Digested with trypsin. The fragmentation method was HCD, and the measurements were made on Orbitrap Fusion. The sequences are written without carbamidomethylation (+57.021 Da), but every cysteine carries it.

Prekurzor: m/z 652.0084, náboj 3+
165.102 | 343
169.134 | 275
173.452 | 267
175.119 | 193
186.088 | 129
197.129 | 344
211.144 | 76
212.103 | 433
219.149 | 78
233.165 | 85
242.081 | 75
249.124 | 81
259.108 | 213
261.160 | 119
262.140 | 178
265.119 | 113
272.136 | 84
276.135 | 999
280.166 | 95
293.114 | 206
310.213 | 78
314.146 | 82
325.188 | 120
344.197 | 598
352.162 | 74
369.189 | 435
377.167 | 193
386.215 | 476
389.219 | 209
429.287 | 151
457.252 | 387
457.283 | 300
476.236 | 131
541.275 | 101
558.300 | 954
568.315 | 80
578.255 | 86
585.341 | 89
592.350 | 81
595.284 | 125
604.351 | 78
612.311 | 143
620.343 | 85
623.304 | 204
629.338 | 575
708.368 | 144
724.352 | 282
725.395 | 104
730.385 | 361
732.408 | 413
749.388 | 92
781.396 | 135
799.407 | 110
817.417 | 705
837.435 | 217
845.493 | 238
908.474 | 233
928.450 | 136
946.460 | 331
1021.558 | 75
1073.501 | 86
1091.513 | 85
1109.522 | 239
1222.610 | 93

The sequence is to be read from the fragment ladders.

Converting the precursor at m/z 652.0084 (3+) to neutral mass gives 1953.003 Da.

y-ion ladder, read starting at the C-terminus, from H2O plus a proton (19.018):
y1 175.119: +156.101 = R
y3 386.215: +211.096 = tentatively N + P, order unknown
y4 457.252: +71.037 = A
y5 558.300: +101.048 = T
y6 629.338: +71.038 = A
y7 730.385: +101.047 = T
y8 817.417: +87.032 = S
y9 946.460: +129.043 = E
y10 1109.522: +163.062 = Y
y11 1222.610: +113.088 = L/I
Interval from the last y ion to the full peptide (MH+): 731.40 = a gap (residues unknown)

Starting from a proton (1.007), the b series reads from the N-terminus:
b2 276.135: +275.128 = tentatively F + Q, or K + M(+15.99), order unknown
b3 389.219: +113.084 = L/I
b5 585.341: +196.122 = tentatively P + V, order unknown
b6 732.408: +147.067 = F
b7 845.493: +113.085 = L/I

So far the sequence reads <275.128>L<196.122>FLYESTATA<211.096>R, with masses in place of the unread parts. Leu and Ile weigh the same, so both are written L.

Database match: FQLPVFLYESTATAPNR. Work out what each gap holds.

275.128 = FQ (calculated 275.127)
196.122 = PV (calculated 196.121)
211.096 = PN (calculated 211.096)
Total: 1953.000 Da calculated, 1953.003 Da from the precursor.

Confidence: 0.99
Interpreted peaks: 175.12 (y1); 386.22 (y3); 457.25 (y4); 558.30 (y5); 629.34 (y6); 730.39 (y7); 817.42 (y8); 946.46 (y9); 1109.52 (y10); 1222.61 (y11); 276.14 (b2); 389.22 (b3); 585.34 (b5); 732.41 (b6); 845.49 (b7); 272.14 (y2-NH3); 369.19 (y3-NH3); 541.28 (y5-NH3); 612.31 (y6-NH3); 799.41 (y8-H2O); 928.45 (y9-H2O); 1091.51 (y10-H2O); 259.11 (b2-NH3); 568.32 (b5-NH3); 169.13 (int(PV-CO)); 197.13 (int(PV)); 211.14 (int(LP)); 212.10 (int(PN)); 233.17 (int(FL-CO)); 261.16 (int(FL)); 265.12 (int(YE-CO)); 293.11 (int(YE)); 310.21 (int(LPV)); 344.20 (int(PVF)); 457.28 (int(LPVF)); 620.34 (int(PVFLY)); 749.39 (int(PVFLYE))